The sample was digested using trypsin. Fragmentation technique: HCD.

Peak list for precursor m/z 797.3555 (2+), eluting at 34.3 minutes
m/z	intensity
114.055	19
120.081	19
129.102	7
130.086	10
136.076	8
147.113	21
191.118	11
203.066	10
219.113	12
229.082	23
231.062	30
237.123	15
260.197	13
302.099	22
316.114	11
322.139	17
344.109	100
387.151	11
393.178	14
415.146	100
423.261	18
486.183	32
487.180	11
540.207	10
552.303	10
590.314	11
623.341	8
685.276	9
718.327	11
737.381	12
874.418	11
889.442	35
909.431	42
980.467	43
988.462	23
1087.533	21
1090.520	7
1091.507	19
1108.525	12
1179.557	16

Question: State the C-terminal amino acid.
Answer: K = lysine.

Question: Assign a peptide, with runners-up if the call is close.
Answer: {"(ac)-ADDAAQAGDNAEYIK": "99%"}

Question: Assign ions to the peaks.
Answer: 114.055 b1; 129.102 y1-H2O; 130.086 y1-NH3; 136.076 Y immonium; 147.113 y1; 203.066 DD-CO internal; 229.082 b2; 231.062 DD internal; 260.197 y2; 302.099 DDA internal; 316.114 a3; 344.109 b3; 387.151 a4; 415.146 b4; 423.261 y3; 486.183 b5; 552.303 y4; 623.341 y5; 685.276 b7; 737.381 y6; 909.431 y8; 980.467 y9; 1090.520 y10-H2O; 1091.507 y10-NH3; 1108.525 y10; 1179.557 y11